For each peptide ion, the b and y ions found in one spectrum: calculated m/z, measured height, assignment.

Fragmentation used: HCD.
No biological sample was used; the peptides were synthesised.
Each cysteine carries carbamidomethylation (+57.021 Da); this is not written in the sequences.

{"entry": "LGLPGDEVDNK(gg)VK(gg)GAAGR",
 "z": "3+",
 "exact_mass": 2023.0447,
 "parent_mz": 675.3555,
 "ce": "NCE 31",
 "mzs": [171.113,175.119,232.140,284.197,303.178,337.191,374.215,386.725,431.236,507.794,564.815,622.329,671.863,673.374,736.384,772.442,793.898,822.408,870.935,1014.580,1128.623,1243.650],
 "intensities": [11,3,6,7,7,6,3,3,29,3,7,5,5,28,6,14,6,16,100,4,7,5],
 "assignment": ["b2","y1","y2","b3","y3","y6^2+","y4","y7^2+","y5","y8^2+","y9^2+","y10^2+","y11^2+","y6","y12^2+","y7","y13^2+","y14^2+","y15^2+","y8","y9","y10"]}

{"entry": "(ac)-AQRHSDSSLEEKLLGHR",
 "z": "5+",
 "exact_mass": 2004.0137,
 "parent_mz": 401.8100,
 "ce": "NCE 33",
 "mzs": [156.593,175.119,185.103,241.645,242.114,268.140,298.187,311.656,312.178,362.235,369.170,369.199,398.215,412.686,426.756,456.202,482.283,491.277,512.744,535.274,547.819,577.265,591.336,595.367,622.306,641.787,723.462,737.333,824.365,852.505,911.397,981.548,1024.481],
 "intensities": [12,50,6,4,1,19,2,11,17,7,42,61,19,34,4,24,100,4,2,13,2,5,3,54,4,3,10,10,2,3,5,3,2],
 "assignment": ["y2^2+","y1","y3^2+","y4^2+","b2","b4^2+","y5^2+","b5^2+","y2","y6^2+","b6^2+","y3","b3","b7^2+","y7^2+","b8^2+","y4","y8^2+","b9^2+","b4","y9^2+","b10^2+","y10^2+","y5","b5","b11^2+","y6","b6","b7","y7","b8","y8","b9"]}

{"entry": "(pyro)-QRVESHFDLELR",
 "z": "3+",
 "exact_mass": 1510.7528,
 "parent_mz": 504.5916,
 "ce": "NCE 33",
 "mzs": [175.119,268.140,288.203,360.675,367.209,396.716,417.246,434.209,465.246,491.723,496.251,508.762,530.330,548.265,573.283,583.283,612.786,622.817,645.357,669.328,720.342,792.425,867.411,982.438],
 "intensities": [20,9,55,70,3,2,16,11,13,90,35,16,57,15,5,61,22,7,100,1,48,85,1,3],
 "assignment": ["y1","b2","y2","b6^2+","b3","y6^2+","y3","b7^2+","y7^2+","b8^2+","b4","y8^2+","y4","b9^2+","y9^2+","b5","b10^2+","y10^2+","y5","b11^2+","b6","y6","b7","b8"]}

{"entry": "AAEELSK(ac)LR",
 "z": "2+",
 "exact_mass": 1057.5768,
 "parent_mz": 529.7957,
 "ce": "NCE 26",
 "mzs": [143.081,175.119,272.124,273.174,288.203,329.716,401.167,458.309,458.759,494.277,514.251,545.341,601.283,658.425,771.388,787.467,916.510,987.547],
 "intensities": [40,12,20,2,19,11,22,23,10,6,8,100,2,65,2,58,39,3],
 "assignment": ["b2","y1","b3","y4^2+","y2","y5^2+","b4","y3","y7^2+","y8^2+","b5","y4","b6","y5","b7","y6","y7","y8"]}

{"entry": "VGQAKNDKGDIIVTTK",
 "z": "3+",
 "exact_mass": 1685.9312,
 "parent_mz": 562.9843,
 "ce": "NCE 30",
 "mzs": [147.113,157.097,248.160,285.156,349.208,448.277,487.798,507.254,545.311,561.361,563.796,598.331,620.338,666.380,674.445,701.899,765.928,794.439,846.493,1089.615],
 "intensities": [10,9,5,8,7,8,3,2,4,7,4,3,4,11,3,40,20,100,7,2],
 "assignment": ["y1","b2","y2","b3","y3","y4","y9^2+","b10^2+","y10^2+","y5","b11^2+","b6","b12^2+","y12^2+","y6","y13^2+","y14^2+","y15^2+","y8","y10"]}

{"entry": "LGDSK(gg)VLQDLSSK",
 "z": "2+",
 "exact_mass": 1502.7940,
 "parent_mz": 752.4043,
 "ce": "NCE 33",
 "mzs": [147.113,171.113,234.145,286.140,321.177,373.172,434.261,549.288,566.322,609.838,615.310,667.352,677.346,695.862,714.378,790.430,827.462,889.499,955.521,1070.548,1131.637,1183.632,1218.669,1333.696,1390.717],
 "intensities": [15,9,25,14,41,4,27,35,10,17,21,14,42,23,24,100,10,90,6,8,15,9,9,4,4],
 "assignment": ["y1","b2","y2","b3","y3","b4","y4","y5","y9^2+","y10^2+","b5","y11^2+","y6","y12^2+","b6","y7","b7","y8","b8","b9","y9","b10","y10","y11","y12"]}

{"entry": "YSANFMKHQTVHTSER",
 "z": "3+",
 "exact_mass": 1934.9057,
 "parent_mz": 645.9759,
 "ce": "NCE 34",
 "mzs": [175.119,251.103,315.154,391.194,492.241,547.771,611.818,629.300,677.338,728.369,750.872,807.894,829.416,843.412,886.928,957.475,1094.534],
 "intensities": [69,31,21,17,48,52,34,100,34,28,31,31,62,48,55,45,72],
 "assignment": ["y1","b2","y5^2+","y3","y4","y9^2+","y10^2+","y5","y11^2+","y6","y12^2+","y13^2+","y7","y14^2+","y15^2+","y8","y9"]}

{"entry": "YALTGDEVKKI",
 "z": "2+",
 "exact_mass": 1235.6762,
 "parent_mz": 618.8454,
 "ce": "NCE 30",
 "mzs": [132.102,235.108,260.197,348.192,388.292,445.253,449.239,487.360,501.795,537.314,553.298,616.403,621.288,731.430,788.451,849.399,889.499,977.494,1002.583,1073.620],
 "intensities": [9,100,22,19,18,16,9,5,49,22,5,7,2,6,41,4,78,3,46,14],
 "assignment": ["y1","b2","y2","b3","y3","y8^2+","b4","y4","y9^2+","y10^2+","b10^2+","y5","b6","y6","y7","b8","y8","b9","y9","y10"]}

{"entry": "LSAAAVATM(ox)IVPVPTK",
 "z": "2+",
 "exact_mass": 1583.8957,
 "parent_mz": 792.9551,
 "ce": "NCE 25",
 "mzs": [147.113,201.123,248.160,272.160,343.198,345.213,414.235,444.282,513.303,536.807,541.334,584.340,586.341,621.860,640.403,657.378,685.388,692.897,753.487,832.423,900.522,945.507,1001.570,1044.576,1072.607,1141.629,1171.676,1240.697,1242.713,1313.750],
 "intensities": [4,3,2,8,12,100,22,3,22,2,98,10,4,2,19,3,4,2,11,9,13,18,42,30,79,4,42,19,24,6],
 "assignment": ["y1","b2","y2","b3","b4","y3","b5","y4","b6","y10^2+","y5","b7","y11^2+","y12^2+","y6","y13^2+","b8","y14^2+","y7","b9","y8","b10","y9","b11","y10","b12","y11","b13","y12","y13"]}

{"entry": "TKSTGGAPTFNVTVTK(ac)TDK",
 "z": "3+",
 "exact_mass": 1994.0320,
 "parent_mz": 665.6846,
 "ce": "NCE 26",
 "mzs": [147.113,230.150,317.674,363.187,367.208,401.209,417.732,418.230,467.266,474.743,475.251,531.764,532.273,533.293,581.299,603.310,631.822,634.341,696.872,733.409,789.412,801.410,834.457,933.525,948.479,1047.568,1062.521,1161.590,1194.636],
 "intensities": [2,6,2,6,3,2,4,2,2,3,2,20,6,7,16,19,6,38,7,37,2,13,100,17,13,15,21,5,2],
 "assignment": ["y1","b2","y5^2+","y3","y6^2+","b9^2+","y7^2+","b4","y8^2+","b10^2+","b5","b11^2+","b6","y4","b12^2+","b7","b13^2+","y5","y12^2+","y6","y15^2+","b9","y7","y8","b10","y9","b11","b12","y10"]}